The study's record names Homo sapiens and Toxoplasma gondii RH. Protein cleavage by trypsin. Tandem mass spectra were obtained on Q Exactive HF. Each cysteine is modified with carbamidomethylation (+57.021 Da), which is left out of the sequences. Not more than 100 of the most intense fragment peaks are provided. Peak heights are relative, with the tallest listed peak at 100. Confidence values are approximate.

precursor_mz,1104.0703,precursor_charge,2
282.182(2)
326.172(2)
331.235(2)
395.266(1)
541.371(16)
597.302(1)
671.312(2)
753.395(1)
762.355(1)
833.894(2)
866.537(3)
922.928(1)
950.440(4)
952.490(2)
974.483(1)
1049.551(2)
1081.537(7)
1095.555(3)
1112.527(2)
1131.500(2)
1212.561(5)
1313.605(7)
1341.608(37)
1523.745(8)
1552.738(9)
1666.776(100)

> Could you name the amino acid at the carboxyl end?
Lysine (K)

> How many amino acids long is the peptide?
20 residues.

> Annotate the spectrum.
331.24 = y3, 541.37 = y5, 866.54 = y8, 326.17 = b3, 597.30 = b5, 753.40 = b7, 952.49 = b9, 1081.54 = b10, 1212.56 = b11, 1341.61 = b12, 671.31 = b12^2, 1666.78 = b15, 833.89 = b15^2, 974.48 = b18^2, 1095.56 = precursor-NH3^2, 282.18 = internal PLA, 395.27 = internal PLAL

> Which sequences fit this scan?
LPDRDGVAQEMEPIDPLALK 90%

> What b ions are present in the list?
b3, b5, b7, b9, b10, b11, b12, b15 and b18.